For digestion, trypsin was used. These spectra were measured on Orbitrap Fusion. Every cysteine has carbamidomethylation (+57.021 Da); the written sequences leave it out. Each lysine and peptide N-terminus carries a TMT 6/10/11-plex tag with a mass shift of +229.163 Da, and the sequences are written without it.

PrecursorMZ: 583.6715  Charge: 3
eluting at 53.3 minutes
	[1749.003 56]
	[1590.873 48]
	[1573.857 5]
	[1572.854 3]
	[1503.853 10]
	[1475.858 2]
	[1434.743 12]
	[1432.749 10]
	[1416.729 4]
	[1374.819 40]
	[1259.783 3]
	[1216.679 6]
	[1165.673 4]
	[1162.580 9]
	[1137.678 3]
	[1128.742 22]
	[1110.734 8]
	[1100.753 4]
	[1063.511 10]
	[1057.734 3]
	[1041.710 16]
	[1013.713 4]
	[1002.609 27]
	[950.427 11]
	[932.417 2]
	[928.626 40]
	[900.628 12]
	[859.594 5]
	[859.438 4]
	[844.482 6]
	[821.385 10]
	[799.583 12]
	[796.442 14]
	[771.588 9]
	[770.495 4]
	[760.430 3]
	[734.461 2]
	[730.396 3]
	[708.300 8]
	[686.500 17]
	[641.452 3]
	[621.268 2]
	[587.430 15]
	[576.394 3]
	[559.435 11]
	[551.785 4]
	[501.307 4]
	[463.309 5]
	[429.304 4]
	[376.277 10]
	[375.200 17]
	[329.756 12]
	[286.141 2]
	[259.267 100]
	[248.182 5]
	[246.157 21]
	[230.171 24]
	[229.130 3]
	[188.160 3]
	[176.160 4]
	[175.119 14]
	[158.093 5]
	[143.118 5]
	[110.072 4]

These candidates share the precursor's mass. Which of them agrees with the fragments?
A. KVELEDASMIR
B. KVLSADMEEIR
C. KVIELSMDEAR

C, sequence KVIELSMDEAR. A count of matched b and y ions gives 7 for A, 7 for B and 18 for C.

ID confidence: 99%
Peak annotations:
mz,ion
175.119,y1+
246.157,y2+
375.200,y3+
621.268,y5+
708.300,y6+
821.385,y7+
950.427,y8+
1063.511,y9+
1162.580,y10+
587.430,b1+
686.500,b2+
799.583,b3+
928.626,b4+
1041.710,b5+
1128.742,b6+
1259.783,b7+
1374.819,b8+
1503.853,b9+
158.093,y1-NH3+
229.130,y2-NH3+
932.417,y8-H2O+
1110.734,b6-H2O+
559.435,a1+
771.588,a3+
900.628,a4+
1013.713,a5+
1100.753,a6+
1475.858,a9+
1749.003,prec+
230.171,whole tag